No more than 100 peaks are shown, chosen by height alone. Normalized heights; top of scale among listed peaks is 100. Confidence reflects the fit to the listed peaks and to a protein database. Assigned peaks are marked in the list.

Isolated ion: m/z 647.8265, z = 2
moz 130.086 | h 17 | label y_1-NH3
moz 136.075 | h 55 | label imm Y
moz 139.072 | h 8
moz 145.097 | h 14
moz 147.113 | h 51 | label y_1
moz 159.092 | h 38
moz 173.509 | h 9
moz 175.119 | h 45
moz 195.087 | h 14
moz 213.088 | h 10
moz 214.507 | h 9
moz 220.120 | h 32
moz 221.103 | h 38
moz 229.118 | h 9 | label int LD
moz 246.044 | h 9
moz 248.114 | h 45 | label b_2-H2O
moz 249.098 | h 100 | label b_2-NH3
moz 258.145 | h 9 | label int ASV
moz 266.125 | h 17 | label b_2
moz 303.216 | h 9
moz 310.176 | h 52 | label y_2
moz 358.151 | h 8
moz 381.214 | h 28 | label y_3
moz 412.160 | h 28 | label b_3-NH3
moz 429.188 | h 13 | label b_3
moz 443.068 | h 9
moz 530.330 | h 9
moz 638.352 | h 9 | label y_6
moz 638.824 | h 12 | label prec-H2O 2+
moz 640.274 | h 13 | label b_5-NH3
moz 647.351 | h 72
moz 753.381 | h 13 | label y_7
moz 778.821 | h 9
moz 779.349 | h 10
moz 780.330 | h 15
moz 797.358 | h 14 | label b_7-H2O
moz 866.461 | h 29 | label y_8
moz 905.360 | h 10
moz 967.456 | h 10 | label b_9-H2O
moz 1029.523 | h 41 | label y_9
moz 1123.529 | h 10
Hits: {"QHYLDASVAYK": 0.99}
Modifications: none
Molecular formula: C59H87N15O18
Monoisotopic mass: 1293.6354 Da
Explained intensity: 59%
Backbone bonds with an ion: 7 of 10
Protein match: Formamidase (KK1_001402, A0A151SKB1)
Residues: 434-444
Residues whose order the peaks leave open: Q1-H2, A6-V8

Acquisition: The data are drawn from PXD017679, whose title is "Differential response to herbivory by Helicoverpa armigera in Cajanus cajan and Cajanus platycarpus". Sample: Cajanus cajan. Conditions of this sample: material: leaf. The protease here was trypsin. Mass spectrometer used: Q Exactive HF.